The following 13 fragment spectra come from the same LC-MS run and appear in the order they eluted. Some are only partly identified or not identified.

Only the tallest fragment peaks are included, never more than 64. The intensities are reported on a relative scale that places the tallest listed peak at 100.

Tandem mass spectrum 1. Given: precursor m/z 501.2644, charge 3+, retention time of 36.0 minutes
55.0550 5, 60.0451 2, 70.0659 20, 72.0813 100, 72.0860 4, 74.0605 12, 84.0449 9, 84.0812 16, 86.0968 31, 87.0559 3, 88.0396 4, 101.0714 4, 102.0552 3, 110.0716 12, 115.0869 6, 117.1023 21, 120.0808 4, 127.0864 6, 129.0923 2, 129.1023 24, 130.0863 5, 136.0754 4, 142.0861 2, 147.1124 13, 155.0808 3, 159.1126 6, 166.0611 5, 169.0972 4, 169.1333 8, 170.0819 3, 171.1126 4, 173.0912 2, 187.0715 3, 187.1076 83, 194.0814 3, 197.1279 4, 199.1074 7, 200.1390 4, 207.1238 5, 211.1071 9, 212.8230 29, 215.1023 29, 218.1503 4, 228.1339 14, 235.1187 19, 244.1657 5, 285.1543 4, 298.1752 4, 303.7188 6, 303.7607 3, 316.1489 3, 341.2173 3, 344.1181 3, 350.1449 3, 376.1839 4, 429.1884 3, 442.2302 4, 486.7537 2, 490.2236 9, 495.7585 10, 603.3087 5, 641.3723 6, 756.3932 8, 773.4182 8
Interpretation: no reliable match
Measured neutral mass: 1500.771 Da

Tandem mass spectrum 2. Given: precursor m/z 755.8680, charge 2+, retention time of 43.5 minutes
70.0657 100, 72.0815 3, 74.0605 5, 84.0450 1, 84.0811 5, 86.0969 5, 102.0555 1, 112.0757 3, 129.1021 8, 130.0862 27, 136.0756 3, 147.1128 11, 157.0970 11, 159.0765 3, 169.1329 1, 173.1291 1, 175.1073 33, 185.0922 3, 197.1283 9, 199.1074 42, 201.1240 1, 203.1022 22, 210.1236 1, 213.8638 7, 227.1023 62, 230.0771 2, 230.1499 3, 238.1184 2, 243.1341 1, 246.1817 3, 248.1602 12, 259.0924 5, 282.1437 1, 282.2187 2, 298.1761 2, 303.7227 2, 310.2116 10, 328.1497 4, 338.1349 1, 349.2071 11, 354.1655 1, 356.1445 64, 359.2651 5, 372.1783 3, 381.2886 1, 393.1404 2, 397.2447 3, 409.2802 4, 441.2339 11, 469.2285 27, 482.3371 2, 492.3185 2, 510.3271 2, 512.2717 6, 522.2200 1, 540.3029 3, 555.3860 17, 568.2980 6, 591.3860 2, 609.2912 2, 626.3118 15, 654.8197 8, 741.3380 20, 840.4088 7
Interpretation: TTPEEIVN(+0.98)NYTTK
Estimated confidence: confident, 98%
Other possibilities: none
Chemical formula: C65H103N15O26
Theoretical neutral mass: 1509.7199 Da
Measured neutral mass: 1509.721 Da
Order not fixed by the main ion series: P3-I6
Ions assigned:
ion	m/z
P immonium	70.0657
V immonium	72.0815
a1	74.0605
E-H2O immonium	84.0450
K-NH3 immonium	84.0811
L/I immonium	86.0969
E immonium	102.0555
y1-H2O	129.1021
y1-NH3	130.0862
Y immonium	136.0756
y1	147.1128
a2	175.1073
b2-H2O	185.0922
int TP	199.1074
b2	203.1022
int PE	227.1023
int N(+0.98)N	230.0771
y2-H2O	230.1499
int EI	243.1341
y2	248.1602
int EE	259.0924
b3-H2O	282.1437
int TPE	328.1497
int PEE-H2O	338.1349
y3	349.2071
int EEI-H2O	354.1655
int PEE	356.1445
int EEI	372.1783
int N(+0.98)NY	393.1404
int PEEI	469.2285
y4	512.2717
int PEEIV	568.2980
y5-NH3	609.2912
y5	626.3118
y11++	654.8197
y6	741.3380
y7	840.4088

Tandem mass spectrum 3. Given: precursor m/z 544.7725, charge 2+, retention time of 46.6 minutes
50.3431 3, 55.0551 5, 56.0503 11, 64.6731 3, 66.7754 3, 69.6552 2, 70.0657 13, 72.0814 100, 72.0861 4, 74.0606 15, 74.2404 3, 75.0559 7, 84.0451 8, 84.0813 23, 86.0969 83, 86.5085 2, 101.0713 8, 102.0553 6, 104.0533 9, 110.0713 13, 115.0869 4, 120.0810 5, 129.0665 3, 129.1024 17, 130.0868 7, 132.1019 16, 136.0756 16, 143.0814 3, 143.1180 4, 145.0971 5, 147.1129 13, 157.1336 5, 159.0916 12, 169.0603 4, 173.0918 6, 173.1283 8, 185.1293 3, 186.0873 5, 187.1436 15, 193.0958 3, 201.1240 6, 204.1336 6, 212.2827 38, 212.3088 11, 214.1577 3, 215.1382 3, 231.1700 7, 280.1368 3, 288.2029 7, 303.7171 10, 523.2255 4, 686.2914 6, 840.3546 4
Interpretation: AAHDQYATVL
Estimated confidence: likely, 70%
Other possibilities: another sequence or form (unlikely, 30%)
Measured neutral mass: 1087.530 Da
Ions assigned:
ion	m/z
V immonium	72.0814
T immonium	74.0606
Q-NH3 immonium	84.0451
L/I immonium	86.0969
Q immonium	101.0713
H immonium	110.0713
a2	115.0869
y1	132.1019
Y immonium	136.0756
b2	143.0814
int AT-CO	145.0971
int AT	173.0918
int TV-CO	173.1283
int TV	201.1240
y2	231.1700
b3	280.1368
b5	523.2255
b6	686.2914
b8-H2O	840.3546

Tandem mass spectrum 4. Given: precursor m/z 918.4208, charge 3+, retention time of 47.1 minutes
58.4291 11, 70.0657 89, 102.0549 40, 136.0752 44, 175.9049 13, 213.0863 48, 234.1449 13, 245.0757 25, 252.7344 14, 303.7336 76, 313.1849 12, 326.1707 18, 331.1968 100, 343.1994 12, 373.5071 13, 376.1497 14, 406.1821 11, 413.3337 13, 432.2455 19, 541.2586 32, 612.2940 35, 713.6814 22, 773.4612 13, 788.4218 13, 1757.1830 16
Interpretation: NPTEVAPIDEAPDYGSSSNSSTTTPSK with an M+1 precursor
Estimated confidence: possible, 60%
Other possibilities: another sequence or form (possible, 40%)
Measured neutral mass: 2752.241 Da (M+1 peak)
Ions assigned:
ion	m/z
P immonium	70.0657
E immonium	102.0549
Y immonium	136.0752
int PD	213.0863
y2	234.1449
int DE	245.0757
y3-H2O	313.1849
int PID	326.1707
y3	331.1968
int PDY	376.1497
y4	432.2455
b5	541.2586
b6	612.2940

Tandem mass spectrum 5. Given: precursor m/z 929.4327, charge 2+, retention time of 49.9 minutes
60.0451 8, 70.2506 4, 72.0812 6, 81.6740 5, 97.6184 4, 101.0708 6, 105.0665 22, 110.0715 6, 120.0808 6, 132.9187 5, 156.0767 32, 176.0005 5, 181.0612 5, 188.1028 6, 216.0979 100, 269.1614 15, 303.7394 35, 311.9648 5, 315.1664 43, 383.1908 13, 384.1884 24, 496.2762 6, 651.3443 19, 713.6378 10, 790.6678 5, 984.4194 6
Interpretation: SQVFSTAEDNQPAVDIH
Estimated confidence: probable, 90%
Other possibilities: none
Chemical formula: C79H120N22O30
Theoretical neutral mass: 1856.8541 Da
Measured neutral mass: 1856.851 Da
Order not fixed by the main ion series: S1-Q2, F4-Q11, P12-V14
Ions assigned:
ion	m/z
a1	60.0451
V immonium	72.0812
Q immonium	101.0708
H immonium	110.0715
F immonium	120.0808
y1	156.0767
a2	188.1028
b2	216.0979
y2	269.1614
b3	315.1664
int PAVD	383.1908
y3	384.1884
int PAVDI	496.2762
y6	651.3443

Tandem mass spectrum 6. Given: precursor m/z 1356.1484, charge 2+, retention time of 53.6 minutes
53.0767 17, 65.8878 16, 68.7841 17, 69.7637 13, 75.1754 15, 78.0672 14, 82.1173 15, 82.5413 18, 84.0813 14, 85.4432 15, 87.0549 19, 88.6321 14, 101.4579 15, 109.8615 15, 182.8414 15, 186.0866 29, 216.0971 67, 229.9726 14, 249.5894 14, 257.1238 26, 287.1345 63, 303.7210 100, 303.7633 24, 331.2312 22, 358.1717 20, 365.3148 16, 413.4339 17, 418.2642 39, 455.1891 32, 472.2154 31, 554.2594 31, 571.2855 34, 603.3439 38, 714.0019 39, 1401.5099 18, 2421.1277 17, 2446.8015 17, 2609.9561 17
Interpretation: TNAANVTLTQDGSQAELDDYGQSALK with an M+1 precursor
Estimated confidence: probable, 90%
Other possibilities: none
Chemical formula: C112H180N32O46
Theoretical neutral mass: 2709.2729 Da
Measured neutral mass: 2710.282 Da (M+1 peak)
Order not fixed by the main ion series: T1-N2, T7-Y20, G21-Q22, A24-K26
Ions assigned:
ion	m/z
K-NH3 immonium	84.0813
N immonium	87.0549
b2	216.0971
int NAA	257.1238
b3	287.1345
y3	331.2312
b4	358.1717
y4	418.2642
b5-NH3	455.1891
b5	472.2154
b6-NH3	554.2594
b6	571.2855
y6	603.3439

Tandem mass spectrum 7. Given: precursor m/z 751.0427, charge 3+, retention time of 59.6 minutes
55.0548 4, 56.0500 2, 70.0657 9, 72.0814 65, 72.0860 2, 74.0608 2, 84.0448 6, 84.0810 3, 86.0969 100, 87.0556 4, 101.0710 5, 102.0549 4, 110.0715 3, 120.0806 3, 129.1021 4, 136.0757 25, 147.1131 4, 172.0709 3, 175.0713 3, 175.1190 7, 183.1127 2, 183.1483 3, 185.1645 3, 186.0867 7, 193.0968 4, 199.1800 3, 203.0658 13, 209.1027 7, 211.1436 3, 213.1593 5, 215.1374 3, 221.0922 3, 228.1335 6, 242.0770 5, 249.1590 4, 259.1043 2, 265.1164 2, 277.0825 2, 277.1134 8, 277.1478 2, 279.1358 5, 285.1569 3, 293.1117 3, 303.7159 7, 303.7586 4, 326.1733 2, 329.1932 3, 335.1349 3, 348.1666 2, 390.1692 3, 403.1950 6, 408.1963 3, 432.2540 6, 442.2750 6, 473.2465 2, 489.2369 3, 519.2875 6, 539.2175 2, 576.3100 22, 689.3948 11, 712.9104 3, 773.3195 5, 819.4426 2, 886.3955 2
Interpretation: AHAQSYDLVLNGYELGSGSIR with an M+1 precursor
Estimated confidence: likely, 75%
Other possibilities: AHAQSYDLVLN(+0.98)GYELGSGSIR (unlikely, 15%)
Measured neutral mass: 2250.106 Da (M+1 peak)
Ions assigned under the best match:
ion	m/z
V immonium	72.0814
E-H2O immonium	84.0448
L/I immonium	86.0969
N immonium	87.0556
Q immonium	101.0710
E immonium	102.0549
H immonium	110.0715
Y immonium	136.0757
int NG	172.0709
y1	175.1190
int LV-CO	185.1645
int GY-CO	193.0968
b2	209.1027
int LV	213.1593
int GY	221.0922
int LN	228.1335
int YE-CO	265.1164
int LNG	285.1569
int YE	293.1117
int NGY	335.1349
b4	408.1963
y4	432.2540
y5	519.2875
y6	576.3100
y7	689.3948
b7	773.3195
b8	886.3955

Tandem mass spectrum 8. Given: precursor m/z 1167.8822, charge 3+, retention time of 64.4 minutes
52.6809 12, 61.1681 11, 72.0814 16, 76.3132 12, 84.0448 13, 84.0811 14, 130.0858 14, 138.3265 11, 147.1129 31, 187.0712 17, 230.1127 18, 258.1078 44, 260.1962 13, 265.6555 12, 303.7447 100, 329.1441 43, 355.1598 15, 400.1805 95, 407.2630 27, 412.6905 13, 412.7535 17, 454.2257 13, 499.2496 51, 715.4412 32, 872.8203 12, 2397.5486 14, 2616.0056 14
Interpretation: DAAAAVIDSDANAQVTQVQGMTNM(+15.99)SSDDQAAFLK with an M+2 precursor
Estimated confidence: possible, 55%
Other possibilities: DAAAAVIDSDANAQVTQVQGM(+15.99)TNMSSDDQAAFLK with an M+2 precursor (unlikely, 30%); another sequence or form (unlikely, 15%)
Measured neutral mass: 3500.625 Da (M+2 peak)
Ions assigned under the best match:
ion	m/z
V immonium	72.0814
Q-NH3 immonium	84.0448
K-NH3 immonium	84.0811
y1-NH3	130.0858
y1	147.1129
b2	187.0712
a3	230.1127
b3	258.1078
y2	260.1962
b4	329.1441
b5	400.1805
y3	407.2630
y8++	454.2257
b6	499.2496

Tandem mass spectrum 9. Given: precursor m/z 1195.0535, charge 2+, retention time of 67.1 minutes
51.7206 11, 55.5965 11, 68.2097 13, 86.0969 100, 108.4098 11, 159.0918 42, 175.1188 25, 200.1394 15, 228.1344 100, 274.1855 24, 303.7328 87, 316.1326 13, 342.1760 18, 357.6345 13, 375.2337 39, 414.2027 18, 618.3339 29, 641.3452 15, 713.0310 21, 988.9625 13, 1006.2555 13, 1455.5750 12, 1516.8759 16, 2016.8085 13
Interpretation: INLGGWEVETDDTPEDGWTVR
Estimated confidence: probable, 90%
Other possibilities: none
Chemical formula: C104H153N27O38
Theoretical neutral mass: 2388.0870 Da
Measured neutral mass: 2388.092 Da
Order not fixed by the main ion series: I1-N2, L3-W6, E7-D16, G17-W18
Ions assigned:
ion	m/z
L/I immonium	86.0969
W immonium	159.0918
y1	175.1188
a2	200.1394
b2	228.1344
y2	274.1855
int NLGG	342.1760
y3	375.2337
y5	618.3339
b6	641.3452

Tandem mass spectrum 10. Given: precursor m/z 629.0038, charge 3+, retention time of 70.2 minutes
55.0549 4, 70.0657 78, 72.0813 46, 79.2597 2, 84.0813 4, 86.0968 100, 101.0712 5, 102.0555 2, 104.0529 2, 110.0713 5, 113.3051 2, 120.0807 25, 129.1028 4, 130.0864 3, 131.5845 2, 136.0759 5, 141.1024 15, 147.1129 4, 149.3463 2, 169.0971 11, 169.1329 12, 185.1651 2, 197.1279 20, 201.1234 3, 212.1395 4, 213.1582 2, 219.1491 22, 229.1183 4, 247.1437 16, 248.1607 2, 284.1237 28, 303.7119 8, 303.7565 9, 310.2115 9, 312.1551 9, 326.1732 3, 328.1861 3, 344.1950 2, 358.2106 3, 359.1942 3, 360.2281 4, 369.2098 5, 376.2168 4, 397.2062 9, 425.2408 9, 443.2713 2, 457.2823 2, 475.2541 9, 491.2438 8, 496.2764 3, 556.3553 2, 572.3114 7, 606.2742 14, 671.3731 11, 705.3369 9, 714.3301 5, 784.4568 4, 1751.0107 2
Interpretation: FVIDPVLPAN(+0.98)LVDDQTK
Estimated confidence: probable, 90%
Other possibilities: none
Chemical formula: C86H137N19O28
Theoretical neutral mass: 1883.9880 Da
Measured neutral mass: 1883.990 Da
Order not fixed by the main ion series: F1-V2, P8-L11
Ions assigned:
ion	m/z
P immonium	70.0657
V immonium	72.0813
K-NH3 immonium	84.0813
L/I immonium	86.0968
Q immonium	101.0712
F immonium	120.0807
y1-H2O	129.1028
y1-NH3	130.0864
int PA-CO	141.1024
y1	147.1129
int PA	169.0971
int PV-CO	169.1329
int VI-CO	185.1651
int PV	197.1279
int ID-CO	201.1234
int VI	213.1582
a2	219.1491
int ID	229.1183
b2	247.1437
y2	248.1607
int PAN(+0.98)	284.1237
int PVL	310.2115
int DPV	312.1551
int IDP	326.1732
int VID	328.1861
y3-H2O	358.2106
y3-NH3	359.1942
b3	360.2281
y3	376.2168
int LPAN(+0.98)	397.2062
int VIDP	425.2408
b4	475.2541
y4	491.2438
int PAN(+0.98)LV	496.2764
b5	572.3114
y5	606.2742
b6	671.3731
y6	705.3369
b7	784.4568

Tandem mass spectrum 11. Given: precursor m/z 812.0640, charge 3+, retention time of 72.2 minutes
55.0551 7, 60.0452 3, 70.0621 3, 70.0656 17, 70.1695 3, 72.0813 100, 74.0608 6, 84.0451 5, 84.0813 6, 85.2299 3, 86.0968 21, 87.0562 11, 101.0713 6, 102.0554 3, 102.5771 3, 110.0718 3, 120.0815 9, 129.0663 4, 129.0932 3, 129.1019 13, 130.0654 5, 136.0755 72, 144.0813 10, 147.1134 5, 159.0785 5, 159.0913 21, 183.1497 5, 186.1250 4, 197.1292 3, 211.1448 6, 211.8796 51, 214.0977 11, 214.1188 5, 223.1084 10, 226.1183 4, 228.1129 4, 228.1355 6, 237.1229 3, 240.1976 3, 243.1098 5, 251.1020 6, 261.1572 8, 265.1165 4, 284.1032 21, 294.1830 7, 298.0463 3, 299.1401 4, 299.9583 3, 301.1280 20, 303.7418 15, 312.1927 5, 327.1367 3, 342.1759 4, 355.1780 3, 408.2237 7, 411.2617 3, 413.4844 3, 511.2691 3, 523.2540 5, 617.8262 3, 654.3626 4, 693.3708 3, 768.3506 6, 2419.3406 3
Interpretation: WNPLTVQNVVSYYTGTSDFNK with an M+1 precursor
Estimated confidence: probable, 90%
Other possibilities: none
Chemical formula: C111H161N27O35
Theoretical neutral mass: 2432.1648 Da
Measured neutral mass: 2433.170 Da (M+1 peak)
Order not fixed by the main ion series: W1-N2, P3-L4, T5-T14, G15-S17
Ions assigned:
ion	m/z
S immonium	60.0452
P immonium	70.0656
V immonium	72.0813
y1++	74.0608
Q-NH3 immonium	84.0451
K-NH3 immonium	84.0813
L/I immonium	86.0968
N immonium	87.0562
Q immonium	101.0713
F immonium	120.0815
y1-H2O	129.1019
Y immonium	136.0755
y1	147.1134
int TG	159.0785
W immonium	159.0913
int PL-CO	183.1497
int NV-CO	186.1250
int PL	211.1448
int NV	214.1188
int SY-CO	223.1084
int VQ	228.1355
int QN	243.1098
int SY	251.1020
y2	261.1572
b2-NH3	284.1032
int PLT-H2O	294.1830
int YY-CO	299.1401
b2	301.1280
int PLT	312.1927
int YY	327.1367
int VQN	342.1759
y3	408.2237
int PLTV	411.2617
b4	511.2691
y4	523.2540
b6-H2O	693.3708
y7	768.3506

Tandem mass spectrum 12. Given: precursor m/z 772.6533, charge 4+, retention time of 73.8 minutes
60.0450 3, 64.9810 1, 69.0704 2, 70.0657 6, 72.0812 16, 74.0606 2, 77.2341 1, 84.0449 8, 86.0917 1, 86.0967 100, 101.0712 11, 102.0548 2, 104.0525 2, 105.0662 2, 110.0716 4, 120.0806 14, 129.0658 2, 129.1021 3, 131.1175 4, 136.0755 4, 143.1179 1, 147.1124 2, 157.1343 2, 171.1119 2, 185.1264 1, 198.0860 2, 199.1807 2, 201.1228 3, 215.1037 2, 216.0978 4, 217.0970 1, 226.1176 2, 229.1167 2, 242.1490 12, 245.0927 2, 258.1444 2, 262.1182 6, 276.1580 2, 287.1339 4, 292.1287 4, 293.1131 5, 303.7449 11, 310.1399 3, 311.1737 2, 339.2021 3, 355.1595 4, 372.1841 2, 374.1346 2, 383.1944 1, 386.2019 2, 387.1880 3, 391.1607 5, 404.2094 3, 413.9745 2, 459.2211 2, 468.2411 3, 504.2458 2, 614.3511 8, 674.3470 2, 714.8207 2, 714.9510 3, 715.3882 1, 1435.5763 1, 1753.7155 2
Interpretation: FNELGLSQAILQSIEAHGYVEATPIQEK with an M+2 precursor
Estimated confidence: probable, 90%
Other possibilities: none
Chemical formula: C138H217N35O45
Theoretical neutral mass: 3084.5768 Da
Measured neutral mass: 3086.584 Da (M+2 peak)
Order not fixed by the main ion series: F1-N2, G5-L6, S7-A22, P24-I25
Ions assigned:
ion	m/z
S immonium	60.0450
P immonium	70.0657
V immonium	72.0812
y1++	74.0606
E-H2O immonium	84.0449
L/I immonium	86.0967
Q immonium	101.0712
E immonium	102.0548
H immonium	110.0716
F immonium	120.0806
y1-H2O	129.1021
Y immonium	136.0755
int LG-CO	143.1179
y1	147.1124
int AI-CO	157.1343
int LG	171.1119
int AI	185.1264
int SQ-H2O	198.0860
int LS	201.1228
int SQ	216.0978
int VE	229.1167
int LQ	242.1490
b2-NH3	245.0927
y2-H2O	258.1444
b2	262.1182
y2	276.1580
int SQA	287.1339
int PIQ	339.2021
b3-NH3	374.1346
y3-H2O	386.2019
y3-NH3	387.1880
b3	391.1607
y3	404.2094
int PIQE	468.2411
b4	504.2458
y5	614.3511
b6	674.3470
y6	715.3882

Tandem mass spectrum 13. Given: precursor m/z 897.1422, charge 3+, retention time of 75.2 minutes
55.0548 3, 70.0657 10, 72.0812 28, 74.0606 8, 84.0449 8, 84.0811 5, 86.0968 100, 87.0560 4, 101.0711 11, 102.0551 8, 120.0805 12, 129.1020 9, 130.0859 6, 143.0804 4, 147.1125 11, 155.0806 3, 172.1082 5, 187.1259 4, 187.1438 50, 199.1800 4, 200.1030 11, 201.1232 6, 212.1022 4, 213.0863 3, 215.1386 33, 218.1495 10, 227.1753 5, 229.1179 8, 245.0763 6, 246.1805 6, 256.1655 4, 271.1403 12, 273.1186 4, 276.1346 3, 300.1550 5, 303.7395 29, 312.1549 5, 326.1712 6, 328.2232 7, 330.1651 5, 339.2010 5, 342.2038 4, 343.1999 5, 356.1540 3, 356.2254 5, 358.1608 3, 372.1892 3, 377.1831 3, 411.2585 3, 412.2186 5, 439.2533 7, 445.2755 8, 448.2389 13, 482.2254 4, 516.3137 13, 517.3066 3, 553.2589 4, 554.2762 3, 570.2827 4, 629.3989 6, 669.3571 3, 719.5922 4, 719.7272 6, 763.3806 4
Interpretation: QAALDAVTAAVTGN(+0.98)TFQTADLIAAQVK
Estimated confidence: possible, 50%
Other possibilities: QAALDAVTAAVTGNTFQTADLIAAQVK with an M+1 precursor (unlikely, 25%); QAALDAVTAAVTGNTFQ(+0.98)TADLIAAQVK (unlikely, 10%); another sequence or form (unlikely, 15%)
Measured neutral mass: 2688.405 Da
Ions assigned under the best match:
ion	m/z
V immonium	72.0812
y1++	74.0606
Q-NH3 immonium	84.0449
K-NH3 immonium	84.0811
L/I immonium	86.0968
a1	101.0711
F immonium	120.0805
y1-H2O	129.1020
y1-NH3	130.0859
int AA	143.0804
y1	147.1125
a2	172.1082
int LI-CO	199.1800
b2	200.1030
int VT	201.1232
int LI	227.1753
int LD	229.1179
y2	246.1805
int AAL	256.1655
b3	271.1403
int FQ	276.1346
int ALD	300.1550
int DLI	342.2038
int AVTA	343.1999
int TFQ	377.1831
y4	445.2755
b5-NH3	482.2254
y5	516.3137
b6-NH3	553.2589
b6	570.2827
y6	629.3989
b7	669.3571

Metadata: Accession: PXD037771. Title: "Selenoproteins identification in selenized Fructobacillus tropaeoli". Organism of origin: Fructobacillus tropaeoli. Enzyme used for proteolysis: trypsin. Run on Q Exactive HF, fragmented with HCD.